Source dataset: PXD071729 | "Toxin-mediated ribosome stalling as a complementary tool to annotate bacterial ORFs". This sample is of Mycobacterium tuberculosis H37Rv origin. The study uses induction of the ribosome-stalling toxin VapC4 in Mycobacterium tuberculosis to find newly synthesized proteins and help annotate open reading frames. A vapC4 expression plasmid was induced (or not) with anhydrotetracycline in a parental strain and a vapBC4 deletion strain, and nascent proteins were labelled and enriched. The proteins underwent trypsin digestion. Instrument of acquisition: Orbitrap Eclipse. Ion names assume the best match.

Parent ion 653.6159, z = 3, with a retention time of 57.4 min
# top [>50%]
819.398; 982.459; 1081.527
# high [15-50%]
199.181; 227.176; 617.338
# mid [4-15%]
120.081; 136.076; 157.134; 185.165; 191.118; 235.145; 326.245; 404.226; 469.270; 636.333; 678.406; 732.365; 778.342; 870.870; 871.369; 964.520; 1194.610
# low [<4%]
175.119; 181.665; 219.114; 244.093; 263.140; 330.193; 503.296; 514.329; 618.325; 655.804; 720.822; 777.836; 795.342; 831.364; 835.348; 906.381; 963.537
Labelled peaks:
  175.119 y_1
  655.804 y_12++
  777.836 y_14++
  835.348 y_15++
  870.870 y_16++
  906.381 y_17++
  219.114 b_2
  191.118 a_2
  120.081 imm F
  778.342 y_14++ isotope
  871.369 y_16++ isotope
Peptide: FAADDESAASMATEAC(cam)RR
Confidence in the match: fairly confident
Modifications: carbamidomethylation on C16
Calculated mass: 1957.8258 Da
Explained intensity: 10%
Cleavages seen: 6 of 17
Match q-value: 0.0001
Protein match: Mycobacterial beta-ketoacyl-[acyl-carrier-protein] synthase III (fabH, P9WNG3)
Residues: 54-71
Measured neutral mass: 1957.826 Da
Probable second peptide in the scan: ILVYSDNVQTR, charge 2, m/z 654.35; its peaks: b_2 227.176, b_3 326.245, y_3 404.226, y_4 503.296, y_5 617.338, y_6 732.365, y_7 819.398, y_8 982.459, y_9 1081.527, y_10 1194.610